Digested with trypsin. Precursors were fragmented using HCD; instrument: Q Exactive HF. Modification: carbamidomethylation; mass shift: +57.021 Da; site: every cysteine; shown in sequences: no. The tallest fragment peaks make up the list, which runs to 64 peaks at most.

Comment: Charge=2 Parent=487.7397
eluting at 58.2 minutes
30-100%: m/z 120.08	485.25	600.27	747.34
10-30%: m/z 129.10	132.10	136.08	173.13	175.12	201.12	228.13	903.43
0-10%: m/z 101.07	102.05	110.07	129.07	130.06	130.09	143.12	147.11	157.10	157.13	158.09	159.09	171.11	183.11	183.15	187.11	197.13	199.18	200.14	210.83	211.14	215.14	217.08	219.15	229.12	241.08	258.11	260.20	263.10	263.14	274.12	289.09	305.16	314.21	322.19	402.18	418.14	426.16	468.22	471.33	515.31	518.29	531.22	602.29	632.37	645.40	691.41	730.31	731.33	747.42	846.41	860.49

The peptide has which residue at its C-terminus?
R, arginine.

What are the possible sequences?
1. AGVFDYFR (prob. 99%)

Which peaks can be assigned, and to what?
747.34 y5+ | 120.08 immonium F | 600.27 y4+ | 485.25 y3+ | 228.13 b3+ | 175.12 y1+ | 129.10 internal GV-CO | 903.43 y7+ | 136.08 immonium Y | 129.07 b2+ | 101.07 a2+ | 305.16 y2-NH3+ | 846.41 y6+ | 263.10 internal FD | 322.19 y2+ | 200.14 a3+ | 426.16 internal FDY | 468.22 y3-NH3+ | 730.31 y5-NH3+ | 157.10 internal GV | 158.09 y1-NH3+